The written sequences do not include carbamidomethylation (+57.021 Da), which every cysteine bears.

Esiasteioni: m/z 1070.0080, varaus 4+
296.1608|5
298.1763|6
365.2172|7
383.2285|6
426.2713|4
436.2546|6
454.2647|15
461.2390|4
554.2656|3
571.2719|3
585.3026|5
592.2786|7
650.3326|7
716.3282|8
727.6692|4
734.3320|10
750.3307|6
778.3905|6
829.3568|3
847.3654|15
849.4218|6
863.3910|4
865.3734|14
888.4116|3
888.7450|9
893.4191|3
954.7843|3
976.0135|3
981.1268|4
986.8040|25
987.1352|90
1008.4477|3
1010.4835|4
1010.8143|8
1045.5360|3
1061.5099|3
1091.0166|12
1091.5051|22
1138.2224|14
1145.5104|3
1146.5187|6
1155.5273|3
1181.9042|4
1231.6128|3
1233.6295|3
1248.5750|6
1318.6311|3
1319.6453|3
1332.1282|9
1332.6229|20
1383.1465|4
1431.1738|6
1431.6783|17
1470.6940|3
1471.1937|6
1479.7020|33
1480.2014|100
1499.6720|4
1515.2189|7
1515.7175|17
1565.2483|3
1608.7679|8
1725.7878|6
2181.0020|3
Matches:
1. GSEPVTYMPVSVAPPTPAWQ[Deamidated]PETKPEPAWHDQDETSSVK | 0.90
Chemical formula: C191H282N46O64S
Calculated mass: 4275.9947 Da
Precursor error: +1.9 ppm
Share of listed intensity explained: 75%
Bond coverage: 19 of 38
Organism: Cricetulus griseus
Neutral mass: 4276.003 Da
Order taken from the database: G1-T6, P9-V10, P17-A18, P21-K24, P25-E26, P27-W29, Q32-D33, E34-K39
Peak assignments: 296.1608 [internal-PPT], 298.1763 [internal-PVT], 365.2172 [internal-VAPP], 383.2285 [internal-PVSV], 454.2647 [internal-PVSVA], 461.2390 [internal-PVTY], 571.2719 [b6], 592.2786 [internal-PVTYM], 650.3326 [y6], 716.3282 [b7-H2O], 727.6692 [y19+++], 734.3320 [b7], 750.3307 [y13++], 847.3654 [b8-H2O], 863.3910 [y15++], 865.3734 [b8], 888.7450 [y23+++], 893.4191 [y8], 954.7843 [y25+++], 987.1352 [y26+++], 1008.4477 [y9], 1010.8143 [y27+++], 1061.5099 [b10], 1091.0166 [y19++], 1138.2224 [y31+++], 1145.5104 [y10], 1146.5187 [y20-H2O++], 1155.5273 [y20++], 1181.9042 [y32+++], 1248.5750 [y21++], 1318.6311 [b13], 1319.6453 [b13 isotope], 1332.6229 [y23++], 1383.1465 [y24++], 1431.6783 [y25++], 1471.1937 [y26-H2O++], 1480.2014 [y26++], 1499.6720 [y13], 1515.7175 [y27++], 1565.2483 [y28++], 1608.7679 [y29++], 1725.7878 [y15], 2181.0020 [y19]

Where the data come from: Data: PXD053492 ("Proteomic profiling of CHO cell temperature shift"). Material from Cricetulus griseus was analysed. The sample: strain: CHO-K1 (monoclonal antibody producing); material: cells; medium: SFM-II; treatment: 37 °C (no shift). Digested with trypsin. Which instrument and fragmentation? Orbitrap Eclipse and HCD.